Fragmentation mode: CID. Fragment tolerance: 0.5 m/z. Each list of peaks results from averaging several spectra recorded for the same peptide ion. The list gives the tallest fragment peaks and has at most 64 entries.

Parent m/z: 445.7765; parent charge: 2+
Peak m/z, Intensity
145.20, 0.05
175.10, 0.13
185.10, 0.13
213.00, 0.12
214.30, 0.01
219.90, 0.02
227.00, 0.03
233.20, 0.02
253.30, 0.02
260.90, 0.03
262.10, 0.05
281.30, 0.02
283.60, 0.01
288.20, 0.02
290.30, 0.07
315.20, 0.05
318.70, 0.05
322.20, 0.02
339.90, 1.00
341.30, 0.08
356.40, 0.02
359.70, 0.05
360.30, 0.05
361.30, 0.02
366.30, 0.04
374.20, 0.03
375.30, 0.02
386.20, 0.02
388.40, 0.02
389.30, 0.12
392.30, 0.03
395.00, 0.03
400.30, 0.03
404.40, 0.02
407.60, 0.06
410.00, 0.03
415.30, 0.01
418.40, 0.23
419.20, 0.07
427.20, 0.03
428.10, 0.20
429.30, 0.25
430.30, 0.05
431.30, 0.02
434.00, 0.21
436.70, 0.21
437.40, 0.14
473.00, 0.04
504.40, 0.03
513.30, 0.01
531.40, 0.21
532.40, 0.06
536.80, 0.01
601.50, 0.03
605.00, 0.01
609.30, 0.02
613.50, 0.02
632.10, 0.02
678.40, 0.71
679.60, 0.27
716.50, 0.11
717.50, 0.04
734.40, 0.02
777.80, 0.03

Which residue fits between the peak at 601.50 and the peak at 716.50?
Observed difference: 115.00. Matching residue: aspartate (D). Residue mass: 115.03.

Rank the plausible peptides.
{"LVFLKDR": 0.99}

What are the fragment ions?
175.10 → y(1)
185.10 → a(2)
213.00 → b(2)
290.30 → y(2)
339.90 → y(5)^2
360.30 → b(3)
389.30 → y(6)^2
400.30 → y(3)-H2O
418.40 → y(3)
419.20 → y(3) isotope
436.70 → precursor-H2O^2
531.40 → y(4)
532.40 → y(4) isotope
601.50 → b(5)
678.40 → y(5)
679.60 → y(5) isotope
716.50 → b(6)
717.50 → b(6) isotope

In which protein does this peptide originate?
Outer membrane protein assembly factor BamD (bamD, P0AC02), residues 167 to 173.

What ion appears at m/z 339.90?
The signal at m/z 339.90 corresponds to y(5)^2, namely the last 5 residues (FLKDR), charge 2+.

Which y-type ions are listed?
y1, y2, y3, y4, y5 and y6.